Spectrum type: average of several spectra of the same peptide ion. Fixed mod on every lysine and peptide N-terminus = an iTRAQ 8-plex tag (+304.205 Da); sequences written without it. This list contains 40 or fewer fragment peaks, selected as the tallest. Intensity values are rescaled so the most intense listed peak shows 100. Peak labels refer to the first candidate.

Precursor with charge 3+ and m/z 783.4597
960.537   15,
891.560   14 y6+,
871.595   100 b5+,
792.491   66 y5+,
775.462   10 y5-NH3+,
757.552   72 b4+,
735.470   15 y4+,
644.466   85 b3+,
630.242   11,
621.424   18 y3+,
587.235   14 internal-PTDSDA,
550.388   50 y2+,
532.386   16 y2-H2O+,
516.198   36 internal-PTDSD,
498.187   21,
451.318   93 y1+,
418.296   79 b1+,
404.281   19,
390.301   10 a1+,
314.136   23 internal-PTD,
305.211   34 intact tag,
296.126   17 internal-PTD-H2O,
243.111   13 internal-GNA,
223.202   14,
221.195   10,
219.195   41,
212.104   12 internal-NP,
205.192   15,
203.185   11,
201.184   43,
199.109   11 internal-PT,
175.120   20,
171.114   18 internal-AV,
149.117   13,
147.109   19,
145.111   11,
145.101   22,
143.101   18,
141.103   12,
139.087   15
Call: ILLINPTDSDAVGNAVK
ID confidence: firm
Modifications: only the fixed ones
Monoisotopic mass: 2347.3572 Da
Matched intensity: 71%
Cleavages seen: 10 of 16
Residues the ladder does not order: P6-A11

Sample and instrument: Species sampled: Escherichia coli. The method of fragmentation was HCD.